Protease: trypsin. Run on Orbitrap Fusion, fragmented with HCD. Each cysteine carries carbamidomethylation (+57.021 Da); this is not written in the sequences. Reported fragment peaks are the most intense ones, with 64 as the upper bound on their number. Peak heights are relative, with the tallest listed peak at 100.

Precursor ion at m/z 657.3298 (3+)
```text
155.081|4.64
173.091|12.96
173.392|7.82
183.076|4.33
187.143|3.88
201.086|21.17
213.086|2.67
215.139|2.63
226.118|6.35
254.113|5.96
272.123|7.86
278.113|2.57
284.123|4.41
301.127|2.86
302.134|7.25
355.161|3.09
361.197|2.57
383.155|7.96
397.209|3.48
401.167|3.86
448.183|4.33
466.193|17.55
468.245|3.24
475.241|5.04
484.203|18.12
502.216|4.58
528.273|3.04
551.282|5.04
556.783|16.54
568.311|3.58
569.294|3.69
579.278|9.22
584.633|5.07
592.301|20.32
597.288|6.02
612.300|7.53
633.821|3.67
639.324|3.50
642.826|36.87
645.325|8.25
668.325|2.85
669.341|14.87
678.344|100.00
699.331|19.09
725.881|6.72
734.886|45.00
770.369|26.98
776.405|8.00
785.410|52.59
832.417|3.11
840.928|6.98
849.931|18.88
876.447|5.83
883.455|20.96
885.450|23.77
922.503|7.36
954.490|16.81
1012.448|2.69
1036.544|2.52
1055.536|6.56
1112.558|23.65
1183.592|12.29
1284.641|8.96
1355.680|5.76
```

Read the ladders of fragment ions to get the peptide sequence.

Charge 3+ and m/z 657.3298 put the neutral mass of the precursor at 1968.968 Da.

y series, read from the C-terminus, starting from water plus a proton (19.018):
y2 361.197: +342.179 = maybe R + W; order not shown
y3 475.241: +114.044 = N
y4 612.300: +137.059 = H
y5 699.331: +87.031 = S
y6 770.369: +71.038 = A
y7 883.455: +113.086 = L/I
y8 954.490: +71.035 = A
y9 1055.536: +101.046 = T
y10 1112.558: +57.022 = G
y11 1183.592: +71.034 = A
y12 1284.641: +101.049 = T
y13 1355.680: +71.039 = A
Between the last y ion and the whole peptide (MH+): 614.29 = residues not identified by this step

b fragments, read from the N-terminus, starting with one proton (1.007):
b2 201.086: +200.079 = maybe A + E; order not shown
b3 272.123: +71.037 = A
b4 401.167: +129.044 = E
b5 502.216: +101.049 = T

From b 502.216, y 1355.680 and the neutral mass: 113.09 = L/I

Reading, N- to C-terminus: <200.079>AETLATAGTALASHN<342.179> (unresolved stretches are given as masses). L = Leu or Ile.

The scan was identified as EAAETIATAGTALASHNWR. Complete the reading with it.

Gap 200.079 -> EA (200.080)
Gap 342.179 -> WR (342.180)
Peptide mass: 1968.965 Da (calculated).

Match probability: 99%
Fragment annotation: y2 +WR (361.197); y3 +N (475.241); y4 +H (612.300); y5 +S (699.331); y6 +A (770.369); y7 +L (883.455); y8 +A (954.490); y9 +T (1055.536); y9^2+ (528.273); y10 +G (1112.558); y10^2+ (556.783); y11 +A (1183.592); y11^2+ (592.301); y12 +T (1284.641); y12^2+ (642.826); y13 +A (1355.680); y13^2+ (678.344); y14^2+ +I (734.886); y15^2+ +T (785.410); y16^2+ +E (849.931); y17^2+ +A (885.450); b2 +EA (201.086); b3 +A (272.123); b4 +E (401.167); b5 +T (502.216); y12-H2O^2+ (633.821); y13-H2O^2+ (669.341); y14-H2O^2+ (725.881); y15-H2O^2+ (776.405); y16-H2O^2+ (840.928); y17-H2O^2+ (876.447); b2-H2O (183.076); b3-H2O (254.113); b4-H2O (383.155); b5-H2O (484.203); b6-H2O (597.288); b7-H2O (668.325); a2 (173.091); int TI-CO (187.143); int TI (215.139); int AET-H2O (284.123); int NW (301.127); int AET (302.134)